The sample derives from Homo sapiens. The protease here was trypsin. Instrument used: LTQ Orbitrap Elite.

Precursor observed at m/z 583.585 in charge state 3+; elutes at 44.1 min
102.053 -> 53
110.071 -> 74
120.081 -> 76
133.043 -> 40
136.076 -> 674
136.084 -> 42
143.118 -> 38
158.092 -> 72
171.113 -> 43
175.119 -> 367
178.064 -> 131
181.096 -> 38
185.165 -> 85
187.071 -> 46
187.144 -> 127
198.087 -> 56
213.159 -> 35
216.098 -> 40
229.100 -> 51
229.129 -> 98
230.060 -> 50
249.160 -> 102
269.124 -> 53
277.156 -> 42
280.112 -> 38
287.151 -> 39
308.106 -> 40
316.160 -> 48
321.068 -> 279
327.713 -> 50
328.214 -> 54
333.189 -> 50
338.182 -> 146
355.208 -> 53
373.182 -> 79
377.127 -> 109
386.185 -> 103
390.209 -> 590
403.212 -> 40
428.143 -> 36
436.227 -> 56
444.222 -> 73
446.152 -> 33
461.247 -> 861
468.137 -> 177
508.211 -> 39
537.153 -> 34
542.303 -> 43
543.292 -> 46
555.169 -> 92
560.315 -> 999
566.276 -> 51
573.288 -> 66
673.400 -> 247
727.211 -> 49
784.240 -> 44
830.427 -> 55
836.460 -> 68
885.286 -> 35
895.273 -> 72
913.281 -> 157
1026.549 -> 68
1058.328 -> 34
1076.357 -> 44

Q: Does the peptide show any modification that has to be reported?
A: Yes. Mods: carbamidomethylation on C1 and carbamidomethylation on C2.

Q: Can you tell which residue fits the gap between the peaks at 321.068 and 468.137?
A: The distance between the peaks is 147.069, which fits the residue mass of phenylalanine (F), 147.068.

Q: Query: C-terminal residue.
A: It is arginine (R).

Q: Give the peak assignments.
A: y1 +R 175.12, y3 +SA 333.19, y4 +G 390.21, y5 +A 461.25, y6 +V 560.32, y7 +I 673.40, y8 +Y 836.46, b2 +C[Carbamidomethyl]C[Carbamidomethyl] 321.07, b3 +F 468.14, b4 +S 555.17, b6 +GD 727.21, b7 +G 784.24, b8 +E 913.28, y1-NH3 158.09, y2-NH3 229.13, y3-NH3 316.16, y4-NH3 373.18, y5-NH3 444.22, y6-H2O 542.30, y6-NH3 543.29, b4-H2O 537.15, b8-H2O 895.27, b9-H2O 1058.33, a1 133.04, a8 885.29, internal VA-CO 143.12, internal VA 171.11, internal IV-CO 185.17, internal GE 187.07, internal AGS-H2O 198.09, internal IV 213.16, internal AGS 216.10, internal YI-CO 249.16, internal YI 277.16, internal C[Carbamidomethyl]F-CO 280.11, internal C[Carbamidomethyl]F 308.11, imm(E) 102.05, imm(F) 120.08, imm(Y) 136.08

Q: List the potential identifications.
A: C[Carbamidomethyl]C[Carbamidomethyl]FSGDGEYIVAGSAR
Confidence: high

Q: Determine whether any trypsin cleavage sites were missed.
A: Count: 0.

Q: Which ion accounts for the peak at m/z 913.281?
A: For m/z 913.281, the assignment is b8: the first 8 residues (CCFSGDGE), charge 1+.